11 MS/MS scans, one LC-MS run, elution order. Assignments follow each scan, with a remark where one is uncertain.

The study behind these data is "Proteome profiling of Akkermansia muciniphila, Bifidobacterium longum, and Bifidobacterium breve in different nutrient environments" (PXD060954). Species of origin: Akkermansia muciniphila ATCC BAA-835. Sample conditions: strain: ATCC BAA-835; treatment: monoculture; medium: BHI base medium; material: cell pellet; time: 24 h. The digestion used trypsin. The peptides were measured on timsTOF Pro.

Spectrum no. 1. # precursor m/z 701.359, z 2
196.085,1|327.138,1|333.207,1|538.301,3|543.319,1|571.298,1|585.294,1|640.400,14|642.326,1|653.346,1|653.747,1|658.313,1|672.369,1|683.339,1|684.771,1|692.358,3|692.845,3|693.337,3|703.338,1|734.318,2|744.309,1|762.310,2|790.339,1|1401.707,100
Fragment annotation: 640.400 = y6, 538.301 = y10++, 762.310 = b7, 744.309 = b7-H2O, 734.318 = a7, 692.358 = parent-H2O++, 692.845 = parent-NH3++, 1401.707 = parent
Proposed sequence: PNDPNSHPPLVSK
Posterior probability: 55%

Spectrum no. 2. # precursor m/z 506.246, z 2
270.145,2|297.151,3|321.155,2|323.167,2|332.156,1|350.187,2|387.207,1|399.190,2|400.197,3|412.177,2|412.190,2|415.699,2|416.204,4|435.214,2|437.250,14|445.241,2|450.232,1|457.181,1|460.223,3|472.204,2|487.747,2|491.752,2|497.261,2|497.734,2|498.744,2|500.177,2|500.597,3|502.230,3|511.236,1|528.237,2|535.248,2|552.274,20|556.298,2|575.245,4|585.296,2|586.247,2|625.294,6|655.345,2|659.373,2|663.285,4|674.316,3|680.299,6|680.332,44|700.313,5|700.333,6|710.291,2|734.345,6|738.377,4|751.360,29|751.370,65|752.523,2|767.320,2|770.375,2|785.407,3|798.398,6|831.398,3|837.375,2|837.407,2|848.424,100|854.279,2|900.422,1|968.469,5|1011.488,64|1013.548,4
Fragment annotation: 437.250 = y3 +VYR, 552.274 = y4 +D, 680.332 = y5 +Q, 751.370 = y6 +A, 848.424 = y7 +P, 332.156 = b3 +YPA, 460.223 = b4 +Q, 575.245 = b5 +D, 674.316 = b6 +V, 837.375 = b7 +Y, 321.155 = y2-NH3, 535.248 = y4-NH3, 734.345 = y6-NH3, 831.398 = y7-NH3, 416.204 = y7-NH3++, 497.734 = parent-NH3++, 1011.488 = parent
Proposed sequence: YPAQDVYR
Posterior probability: 99%
Taxon: Akkermansia muciniphila

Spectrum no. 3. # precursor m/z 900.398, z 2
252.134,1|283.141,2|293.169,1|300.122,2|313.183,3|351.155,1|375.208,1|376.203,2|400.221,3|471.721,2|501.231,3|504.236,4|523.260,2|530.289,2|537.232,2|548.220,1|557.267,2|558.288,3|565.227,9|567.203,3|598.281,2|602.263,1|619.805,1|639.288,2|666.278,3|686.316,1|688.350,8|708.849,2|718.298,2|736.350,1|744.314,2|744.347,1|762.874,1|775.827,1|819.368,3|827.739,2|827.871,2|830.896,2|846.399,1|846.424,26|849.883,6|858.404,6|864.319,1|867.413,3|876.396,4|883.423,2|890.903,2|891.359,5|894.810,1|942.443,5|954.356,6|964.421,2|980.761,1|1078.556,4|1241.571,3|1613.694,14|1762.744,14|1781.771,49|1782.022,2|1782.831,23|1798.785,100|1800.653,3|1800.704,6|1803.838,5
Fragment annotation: 504.236 = y4, 688.350 = y6 +AI, 846.424 = y8 +SA, 744.314 = y15++, 313.183 = b3 +QAI, 400.221 = b4 +S, 558.288 = b6 +SA, 954.356 = b10, 827.871 = y17-NH3++, 598.281 = b7-NH3, 530.289 = a6
Proposed sequence: QAISSAGMGC[+47.9847]SAAIEAER
Posterior probability: 30%

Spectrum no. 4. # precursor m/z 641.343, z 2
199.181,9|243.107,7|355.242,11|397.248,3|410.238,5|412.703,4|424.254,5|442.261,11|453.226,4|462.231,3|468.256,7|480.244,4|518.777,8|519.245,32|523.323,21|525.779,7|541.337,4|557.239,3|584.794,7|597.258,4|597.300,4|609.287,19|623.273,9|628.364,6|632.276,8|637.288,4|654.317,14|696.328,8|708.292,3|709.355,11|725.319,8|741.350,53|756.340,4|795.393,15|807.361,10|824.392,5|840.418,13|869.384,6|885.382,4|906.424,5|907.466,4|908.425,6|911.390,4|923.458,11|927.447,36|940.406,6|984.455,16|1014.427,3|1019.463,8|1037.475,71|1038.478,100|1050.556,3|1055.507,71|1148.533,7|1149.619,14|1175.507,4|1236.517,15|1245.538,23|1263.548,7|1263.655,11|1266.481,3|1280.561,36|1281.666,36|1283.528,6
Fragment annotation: 468.256 = y4, 597.300 = y5 +E, 654.317 = y6 +G, 741.350 = y7 +S, 840.418 = y8 +V, 927.447 = y9 +S, 1055.507 = y10 +Q, 584.794 = y11++ +I, 442.261 = b4, 541.337 = b5 +V, 628.364 = b6 +S, 1050.556 = b10, 525.779 = b10++, 1149.619 = b11 +V, 637.288 = y6-NH3, 1038.478 = y10-NH3, 519.245 = y10-H2O++, 424.254 = b4-H2O, 523.323 = b5-H2O, 199.181 = a2, 1281.666 = parent
Proposed sequence: IIQSVSGEHVVN
Posterior probability: 99%
Taxon: Akkermansia muciniphila

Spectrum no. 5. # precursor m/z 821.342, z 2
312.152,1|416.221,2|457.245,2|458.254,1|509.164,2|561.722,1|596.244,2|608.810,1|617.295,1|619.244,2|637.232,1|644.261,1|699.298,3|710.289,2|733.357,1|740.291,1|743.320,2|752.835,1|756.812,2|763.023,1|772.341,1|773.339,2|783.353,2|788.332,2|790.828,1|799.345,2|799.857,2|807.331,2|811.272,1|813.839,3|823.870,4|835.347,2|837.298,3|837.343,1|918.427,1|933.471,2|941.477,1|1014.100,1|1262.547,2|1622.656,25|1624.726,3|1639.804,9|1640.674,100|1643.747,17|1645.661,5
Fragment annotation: 457.245 = y4, 617.295 = y5 +C[+57.0215], 835.347 = y6 +W[+31.9898], 1262.547 = y10, 509.164 = b4, 637.232 = b5 +Q, 807.331 = b7 +AV
Proposed sequence: TMM[+15.9949]EQAVW[+31.9898]C[+57.0215]PANR
Posterior probability: 25%
Lower-ranked matches: TM[+15.9949]MEQAVW[+31.9898]C[+57.0215]PANR, probability 15%
Localization is not certain.

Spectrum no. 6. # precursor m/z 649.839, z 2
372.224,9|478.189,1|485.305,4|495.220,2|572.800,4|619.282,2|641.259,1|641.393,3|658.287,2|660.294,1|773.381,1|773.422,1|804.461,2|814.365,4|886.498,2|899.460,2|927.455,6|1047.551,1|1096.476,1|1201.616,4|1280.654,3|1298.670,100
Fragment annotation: 372.224 = y3 +PQK, 485.305 = y4 +L, 641.393 = y6 +GV, 804.461 = y7 +Y, 1047.551 = y9 +NE, 572.800 = y10++ +P, 1201.616 = y11 +G, 495.220 = b5, 658.287 = b6 +Y, 814.365 = b8 +GV, 927.455 = b9 +L, 478.189 = b5-NH3, 641.259 = b6-NH3, 899.460 = a9, 1298.670 = parent, 660.294 = internal-PNEYGV
Proposed sequence: PGPNEYGVLPQK
Posterior probability: 99%
Taxon: Akkermansia muciniphila

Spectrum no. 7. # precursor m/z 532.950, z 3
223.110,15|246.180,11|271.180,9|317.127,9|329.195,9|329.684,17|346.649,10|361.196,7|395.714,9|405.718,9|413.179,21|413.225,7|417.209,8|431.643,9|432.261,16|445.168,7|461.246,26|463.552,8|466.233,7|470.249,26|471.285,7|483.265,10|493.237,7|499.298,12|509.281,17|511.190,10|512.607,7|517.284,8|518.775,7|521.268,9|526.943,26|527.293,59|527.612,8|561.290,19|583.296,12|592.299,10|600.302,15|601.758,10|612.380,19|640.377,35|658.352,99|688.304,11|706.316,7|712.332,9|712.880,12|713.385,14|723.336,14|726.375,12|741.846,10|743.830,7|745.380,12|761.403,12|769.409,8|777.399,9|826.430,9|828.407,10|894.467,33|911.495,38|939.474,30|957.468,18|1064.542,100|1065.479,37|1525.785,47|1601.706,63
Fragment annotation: 246.180 = y2 +VK, 432.261 = y3 +W, 658.352 = y5 +PE, 329.684 = y5++, 745.380 = y6 +S, 957.468 = y8 +ET[-18.0106], 712.880 = y12++, 1525.785 = y13 +T, 329.195 = b3 +ATR, 527.293 = b5 +PT, 640.377 = b6 +L, 769.409 = b7 +E, 939.474 = b9 +T[-18.0106]S, 470.249 = b9++, 518.775 = b10++ +P, 583.296 = b11++ +E, 405.718 = y7-H2O++, 509.281 = b5-H2O, 461.246 = b9-H2O++, 499.298 = a5, 612.380 = a6, 911.495 = a9, 526.943 = parent-H2O+++, 413.179 = internal-PEW, 713.385 = y12++ isotope
Proposed sequence: ATRPTLET[-18.0106]SPEWVK
Posterior probability: 80%
Lower-ranked matches: ATRPTLE[-18.0106]TSPEWVK, probability 5%
Localization is not certain.
Taxon: Akkermansia muciniphila

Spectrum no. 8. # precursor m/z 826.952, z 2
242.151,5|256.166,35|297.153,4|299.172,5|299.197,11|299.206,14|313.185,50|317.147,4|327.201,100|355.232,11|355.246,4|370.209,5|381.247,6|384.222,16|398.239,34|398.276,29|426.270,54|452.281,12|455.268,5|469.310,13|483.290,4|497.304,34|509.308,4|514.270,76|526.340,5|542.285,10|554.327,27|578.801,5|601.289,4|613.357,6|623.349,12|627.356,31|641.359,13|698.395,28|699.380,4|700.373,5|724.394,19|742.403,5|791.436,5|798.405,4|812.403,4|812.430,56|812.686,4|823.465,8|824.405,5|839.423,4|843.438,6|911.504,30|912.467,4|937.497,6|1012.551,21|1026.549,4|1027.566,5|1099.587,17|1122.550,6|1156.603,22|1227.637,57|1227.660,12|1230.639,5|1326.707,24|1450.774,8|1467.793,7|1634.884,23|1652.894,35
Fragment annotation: 514.270 = y5, 627.356 = y6 +L, 698.395 = y7 +A, 812.430 = y8 +N, 911.504 = y9 +V, 1012.551 = y10 +T, 1099.587 = y11 +S, 1156.603 = y12 +G, 578.801 = y12++, 1227.637 = y13 +A, 1326.707 = y14 +V, 699.380 = y15++ +A, 791.436 = y17++ +LA, 256.166 = b3 +ALA, 327.201 = b4 +A, 426.270 = b5 +V, 497.304 = b6 +A, 554.327 = b7 +G, 641.359 = b8 +S, 742.403 = b9 +T, 1026.549 = b12 +VNA, 1450.774 = y16-H2O, 623.349 = b8-H2O, 724.394 = b9-H2O, 823.465 = b10-H2O, 937.497 = b11-H2O, 299.206 = a4, 398.276 = a5, 469.310 = a6, 1652.894 = parent, 242.151 = internal-AAV, 299.172 = internal-NAL, 313.185 = internal-AAVA, 317.147 = internal-AGST, 355.232 = internal-LAAV, 398.239 = internal-VNAL
Proposed sequence: ALAAVAGSTVNALGT[-18.0106]AQR
Posterior probability: 85%
Taxon: Akkermansia muciniphila

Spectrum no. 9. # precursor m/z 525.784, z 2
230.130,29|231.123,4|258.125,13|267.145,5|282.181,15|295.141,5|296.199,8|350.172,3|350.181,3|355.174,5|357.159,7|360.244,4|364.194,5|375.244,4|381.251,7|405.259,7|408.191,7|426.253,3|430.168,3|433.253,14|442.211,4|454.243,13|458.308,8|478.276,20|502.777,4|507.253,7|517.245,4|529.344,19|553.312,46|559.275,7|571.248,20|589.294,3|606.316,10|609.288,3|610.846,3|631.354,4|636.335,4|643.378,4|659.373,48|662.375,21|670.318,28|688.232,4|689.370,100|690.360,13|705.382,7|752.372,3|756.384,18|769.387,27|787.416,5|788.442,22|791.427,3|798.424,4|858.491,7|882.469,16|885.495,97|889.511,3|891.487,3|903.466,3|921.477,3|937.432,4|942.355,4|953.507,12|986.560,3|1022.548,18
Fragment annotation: 408.191 = y3 +M[+15.9949]NK, 571.248 = y4 +Y, 670.318 = y5 +V, 769.387 = y6 +V, 882.469 = y7 +I, 953.507 = y8 +A, 282.181 = b3 +PAI, 381.251 = b4 +V, 643.378 = b6 +VY, 507.253 = y4-CH4SO, 889.511 = y8-CH4SO
Proposed sequence: PAIVVYM[+15.9949]NK
Posterior probability: 99%
Taxon: Akkermansia muciniphila

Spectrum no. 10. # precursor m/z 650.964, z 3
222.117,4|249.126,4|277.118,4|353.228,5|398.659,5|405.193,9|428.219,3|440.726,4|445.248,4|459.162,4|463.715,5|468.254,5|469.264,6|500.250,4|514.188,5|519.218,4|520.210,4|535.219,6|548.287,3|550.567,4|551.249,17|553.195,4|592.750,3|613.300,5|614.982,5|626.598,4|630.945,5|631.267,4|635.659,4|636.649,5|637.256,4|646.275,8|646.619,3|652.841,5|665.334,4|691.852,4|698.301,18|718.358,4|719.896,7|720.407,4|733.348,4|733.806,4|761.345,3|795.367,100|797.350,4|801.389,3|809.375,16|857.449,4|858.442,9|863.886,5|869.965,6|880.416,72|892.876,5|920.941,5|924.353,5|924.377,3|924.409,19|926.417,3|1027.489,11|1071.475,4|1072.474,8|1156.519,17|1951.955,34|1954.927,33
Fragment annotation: 551.249 = y4, 698.301 = y5 +F, 795.367 = y6 +P, 924.409 = y7 +E, 1071.475 = y8 +F, 353.228 = b3 +RPV, 468.254 = b4 +D, 809.375 = b7 +PED, 405.193 = b7++, 880.416 = b8 +A, 1027.489 = b9 +F, 1156.519 = b10 +E, 733.806 = y12-NH3++, 548.287 = b5-NH3, 277.118 = internal-FE
Proposed sequence: RPVDPEDAFEPFGW[+31.9898]EK
Posterior probability: 85%
Taxon: Akkermansia muciniphila

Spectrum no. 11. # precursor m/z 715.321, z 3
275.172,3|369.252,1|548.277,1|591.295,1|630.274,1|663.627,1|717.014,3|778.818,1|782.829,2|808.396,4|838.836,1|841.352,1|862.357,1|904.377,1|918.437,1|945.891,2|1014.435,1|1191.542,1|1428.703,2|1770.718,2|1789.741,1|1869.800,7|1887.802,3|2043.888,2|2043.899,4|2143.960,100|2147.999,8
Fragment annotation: 275.172 = y2 +QK, 838.836 = y16++, 1789.741 = y17 +I, 630.274 = y18+++ +V, 1869.800 = b19, 1014.435 = y20-NH3++, 2143.960 = parent
Proposed sequence: VGVVILTGEGPDAFC[+57.0215]SGGDQK with a calcium ion in place of two protons (+37.947 Da) (unlocalised)
Posterior probability: 30%